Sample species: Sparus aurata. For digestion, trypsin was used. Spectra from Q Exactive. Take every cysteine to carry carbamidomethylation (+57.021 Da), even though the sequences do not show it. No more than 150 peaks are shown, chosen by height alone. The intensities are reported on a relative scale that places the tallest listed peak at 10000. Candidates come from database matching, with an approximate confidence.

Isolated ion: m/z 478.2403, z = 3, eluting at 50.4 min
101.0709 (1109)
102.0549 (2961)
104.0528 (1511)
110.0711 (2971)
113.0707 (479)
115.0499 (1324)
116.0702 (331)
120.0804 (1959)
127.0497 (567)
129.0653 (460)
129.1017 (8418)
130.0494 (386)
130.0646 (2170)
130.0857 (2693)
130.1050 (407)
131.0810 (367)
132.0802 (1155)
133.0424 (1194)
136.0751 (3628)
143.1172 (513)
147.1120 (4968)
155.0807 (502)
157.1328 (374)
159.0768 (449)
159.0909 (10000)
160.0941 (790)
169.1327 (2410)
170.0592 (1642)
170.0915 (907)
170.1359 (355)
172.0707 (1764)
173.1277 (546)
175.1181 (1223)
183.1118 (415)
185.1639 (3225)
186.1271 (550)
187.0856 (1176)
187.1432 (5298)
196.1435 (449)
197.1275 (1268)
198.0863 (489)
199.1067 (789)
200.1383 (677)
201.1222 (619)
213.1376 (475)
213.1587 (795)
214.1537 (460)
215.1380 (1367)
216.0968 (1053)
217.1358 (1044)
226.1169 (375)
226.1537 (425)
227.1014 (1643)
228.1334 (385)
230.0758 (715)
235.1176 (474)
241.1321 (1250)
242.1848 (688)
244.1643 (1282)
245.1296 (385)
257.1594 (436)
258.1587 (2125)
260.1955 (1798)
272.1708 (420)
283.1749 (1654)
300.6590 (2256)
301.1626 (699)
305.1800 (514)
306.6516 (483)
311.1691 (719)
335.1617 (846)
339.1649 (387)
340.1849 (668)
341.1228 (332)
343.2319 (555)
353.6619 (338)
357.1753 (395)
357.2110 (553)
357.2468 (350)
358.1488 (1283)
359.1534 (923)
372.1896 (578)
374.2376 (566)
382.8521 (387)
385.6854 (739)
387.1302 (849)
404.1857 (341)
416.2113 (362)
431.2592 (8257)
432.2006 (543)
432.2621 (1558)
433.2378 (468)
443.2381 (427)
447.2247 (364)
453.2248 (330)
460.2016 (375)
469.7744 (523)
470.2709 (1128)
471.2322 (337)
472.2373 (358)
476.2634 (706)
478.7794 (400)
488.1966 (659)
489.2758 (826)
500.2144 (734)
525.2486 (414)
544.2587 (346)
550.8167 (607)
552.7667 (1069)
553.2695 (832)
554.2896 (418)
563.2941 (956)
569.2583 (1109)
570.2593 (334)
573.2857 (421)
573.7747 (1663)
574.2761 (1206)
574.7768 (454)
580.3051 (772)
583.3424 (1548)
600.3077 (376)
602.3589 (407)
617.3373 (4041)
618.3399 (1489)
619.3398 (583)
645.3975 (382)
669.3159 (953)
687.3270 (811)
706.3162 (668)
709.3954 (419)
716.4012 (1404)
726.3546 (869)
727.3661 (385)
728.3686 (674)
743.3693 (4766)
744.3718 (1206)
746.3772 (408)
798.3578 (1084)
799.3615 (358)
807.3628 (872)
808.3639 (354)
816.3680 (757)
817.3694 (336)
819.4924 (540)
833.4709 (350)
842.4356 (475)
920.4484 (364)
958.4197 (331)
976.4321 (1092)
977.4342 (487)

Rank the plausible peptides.
GGTLKDDEWGNIK
Match confidence: firm
Lower-ranked matches: none found

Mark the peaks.
imm. E = 102.0549; b2 = 115.0499; y1-H2O = 129.1017; y1-NH3 = 130.0857; y1 = 147.1120; imm. W = 159.0909; imm. W isotope = 160.0941; b3-H2O = 198.0863; b3 = 216.0968; y2-H2O = 242.1848; y2 = 260.1955; y5-NH3 2+ = 300.6590; y5-NH3 2+ isotope = 301.1626; b4-H2O = 311.1691; b7-H2O 2+ = 335.1617; TLK internal = 343.2319; y3-NH3 = 357.2110; WGN internal = 358.1488; KDD internal = 359.1534; y3 = 374.2376; y4 = 431.2592; y4 isotope = 432.2621; WGNI internal = 471.2322; parent-H2O 3+ = 472.2373; KDDE internal = 488.1966; y9-NH3 2+ = 544.2587; y9 2+ = 552.7667; y9 2+ isotope = 553.2695; b6-H2O = 554.2896; y5-NH3 = 600.3077; y5 = 617.3373; y5 isotope = 618.3399; y5 2nd isotope = 619.3398; b7-H2O = 669.3159; b7 = 687.3270; y6-H2O = 728.3686; y6 = 746.3772; b8-H2O = 798.3578; b8-H2O isotope = 799.3615; b8 = 816.3680; b8 isotope = 817.3694; y8-H2O = 958.4197; y8 = 976.4321; y8 isotope = 977.4342

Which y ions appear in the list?
y1, y2, y3, y4, y5, y6, y8 and y9.